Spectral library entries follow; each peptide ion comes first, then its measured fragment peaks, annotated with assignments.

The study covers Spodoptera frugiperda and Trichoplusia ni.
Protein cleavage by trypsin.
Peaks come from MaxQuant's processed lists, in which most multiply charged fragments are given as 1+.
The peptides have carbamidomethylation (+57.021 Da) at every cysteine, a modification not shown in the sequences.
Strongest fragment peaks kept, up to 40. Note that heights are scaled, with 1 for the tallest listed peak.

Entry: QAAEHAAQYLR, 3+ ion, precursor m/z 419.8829
129.102|0.14 136.076|0.13 [immonium Y] 147.113|0.14 155.082|0.34 175.119|0.33 [y1] 246.122|0.29 249.099|0.15 [EH-18 internal] 266.161|0.17
267.108|0.13 [EH internal] 284.172|0.26 285.135|0.15 288.204|0.20 [y2] 310.114|0.15 338.147|0.19 [AEH internal] 382.174|0.36 [b4-18] 409.183|0.12 [AAEH internal]
451.268|0.53 [y3] 457.182|0.14 519.231|0.82 [b5-18] 520.217|0.27 [b5-17] 562.298|0.24 [y4-17] 579.324|0.50 [y4] 590.268|0.24 [b6-18] 591.252|0.28 [b6-17]
594.244|0.17 612.253|0.13 625.319|0.35 633.335|0.13 [y5-17] 650.363|0.97 [y5] 662.292|0.34 [b7-17] 691.296|0.12 704.369|0.15 [y6-17]
721.398|0.86 [y6] 740.348|1.00 819.390|0.13 837.394|0.26 841.429|0.13 [y7-17] 858.460|0.61 [y7] 1058.538|0.13 [y9] 1239.622|0.12
Conf.: very strong

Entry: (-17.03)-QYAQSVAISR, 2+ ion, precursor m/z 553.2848
120.080|0.24 120.326|0.04 129.102|0.10 136.076|0.19 [immonium Y] 147.113|0.05 153.276|0.06 155.488|0.05 157.133|0.23
160.872|0.05 162.092|0.08 165.170|0.05 175.119|0.07 [y1] 198.088|0.10 200.104|0.11 207.113|1.00 235.117|0.25
243.159|0.06 249.160|0.07 262.152|0.10 [y2] 346.140|0.11 [b3] 363.168|0.09 [YAQ internal] 375.231|0.07 [y3] 446.273|0.76 [y4] 474.198|0.06 [b4]
543.218|0.08 [b5-18] 545.340|0.10 [y5] 561.232|0.07 [b5] 564.236|0.07 595.289|0.07 632.375|0.51 [y6] 705.824|0.08 763.344|0.08
822.871|0.11 828.418|0.10 829.455|0.11
Conf.: very strong

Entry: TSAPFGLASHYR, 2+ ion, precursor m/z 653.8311
120.081|0.50 [immonium F] 127.087|0.23 129.102|0.57 136.076|0.18 [immonium Y] 147.113|0.21 147.390|0.23 147.397|0.28 171.076|0.22 [b2-18]
217.134|0.22 221.087|0.17 222.088|0.19 226.156|0.55 227.273|0.17 235.110|0.21 263.103|1.00 270.109|0.22
334.140|0.62 343.017|0.16 357.248|0.23 359.031|0.28 360.030|0.29 361.026|0.83 431.086|0.28 447.218|0.21
491.255|0.16 524.272|0.71 [y9^2+] 562.270|0.18 [y4] 633.314|0.22 [y5] 662.312|0.26 746.381|0.24 [y6] 797.411|0.26 803.415|0.74 [y7]
861.418|0.79 862.397|0.18 950.482|0.45 [y8] 974.508|0.29 981.527|0.17 1045.533|0.25 1047.539|0.75 [y9] 1048.521|0.19
Conf.: very strong